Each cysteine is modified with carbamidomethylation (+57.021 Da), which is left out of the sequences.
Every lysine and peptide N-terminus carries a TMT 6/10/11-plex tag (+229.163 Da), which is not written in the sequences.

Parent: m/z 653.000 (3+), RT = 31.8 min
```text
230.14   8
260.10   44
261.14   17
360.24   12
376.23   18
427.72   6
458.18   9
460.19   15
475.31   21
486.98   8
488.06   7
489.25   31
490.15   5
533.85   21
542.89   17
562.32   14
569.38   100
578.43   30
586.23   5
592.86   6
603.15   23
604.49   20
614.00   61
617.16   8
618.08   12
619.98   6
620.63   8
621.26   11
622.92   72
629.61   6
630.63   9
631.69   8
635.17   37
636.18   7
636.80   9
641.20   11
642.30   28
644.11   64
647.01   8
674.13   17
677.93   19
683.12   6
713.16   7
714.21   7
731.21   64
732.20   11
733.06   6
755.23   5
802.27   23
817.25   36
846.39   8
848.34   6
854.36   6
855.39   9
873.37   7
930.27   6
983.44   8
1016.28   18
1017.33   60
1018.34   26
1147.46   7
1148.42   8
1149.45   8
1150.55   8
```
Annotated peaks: {"y3": 360.24, "y4-NH3": 458.18, "b8-H2O^2+": 533.85, "b8^2+": 542.89, "b9-H2O^2+": 569.38, "b9^2+": 578.43, "y5-NH3": 586.23, "y12-H2O^2+": 592.86, "y5": 603.15, "b10^2+": 614.00, "b11^2+": 642.30, "prec-H2O^3+": 647.01, "y6": 674.13, "b12^2+": 677.93, "y7-H2O": 713.16, "y7-NH3": 714.21, "y7": 731.21, "y7 iso1": 732.20, "b5": 755.23, "y8": 802.27, "b6": 854.36, "y9": 873.37, "b7": 983.44}
Best match: PIAEDVETAAGAQDGQR
Estimated confidence: 99%
Modified residues: only the fixed ones; Cleavages seen: 9 of 16; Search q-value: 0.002; Protein: Formin-2 (FMN2, Q9NZ56); Taxon: Homo sapiens; Measured neutral mass: 1955.978 Da; Residues the ladder does not order: P1-D5, Q13-D14, G15-R17

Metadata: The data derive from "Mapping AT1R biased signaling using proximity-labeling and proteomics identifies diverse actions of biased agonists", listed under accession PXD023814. In terms of species, the sample is from Homo sapiens. Sample conditions: material: cells (streptavidin-enriched proximity-labeled proteins); genotype: doxycycline-inducible AT1R-APEX overexpression; extract: biotin-streptavidin enrichment; method: TMT multiplexed labeling, Orbitrap. Cleavage enzyme: trypsin. Fragmentation by CID. The fragment scans are low resolution (about ±0.5 m/z).